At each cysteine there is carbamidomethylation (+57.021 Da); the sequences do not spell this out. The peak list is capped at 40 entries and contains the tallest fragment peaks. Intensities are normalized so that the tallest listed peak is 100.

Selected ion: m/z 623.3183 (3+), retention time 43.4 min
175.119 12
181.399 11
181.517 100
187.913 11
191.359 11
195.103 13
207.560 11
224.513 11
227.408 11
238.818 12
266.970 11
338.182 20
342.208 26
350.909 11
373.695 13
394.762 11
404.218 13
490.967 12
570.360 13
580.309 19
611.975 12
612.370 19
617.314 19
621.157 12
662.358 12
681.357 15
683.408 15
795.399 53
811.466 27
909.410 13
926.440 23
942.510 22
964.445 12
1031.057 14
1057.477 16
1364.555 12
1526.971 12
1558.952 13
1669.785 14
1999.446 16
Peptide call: KAVLAEAQMMNTIEYR
Estimated confidence: 99%
Mass error: -0.1 ppm; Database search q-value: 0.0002; Precursor neutral mass: 1866.933 Da; Stretches of unproven order: K1-E6, I13-E14
Annotation: 795.399 y6, 811.466 b8, 342.208 b7^2+, 926.440 y7, 942.510 b9, 338.182 y2, 617.314 p-H2O^3+, 612.370 b6, 580.309 y4, 1057.477 y8, 683.408 b7, 681.357 y5, 909.410 y7-NH3, 175.119 y1

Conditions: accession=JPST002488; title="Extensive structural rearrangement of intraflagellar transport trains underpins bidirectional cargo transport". Organism(s): Chlamydomonas reinhardtii. Recorded for this sample: strain: CC-4422 (dhc1b-3, mt+); genotype: dhc1b-3 temperature-sensitive dynein-2 heavy chain mutant; material: cilia; treatment: 34 °C for 10 hours, in situ DSSO cross-linking; medium: Tris-acetate-phosphate (TAP); extract: DSSO cross-linked peptides, size exclusion chromatography fraction; fraction: SEC C4. Digested with trypsin. Mass spectrometer: Orbitrap Eclipse.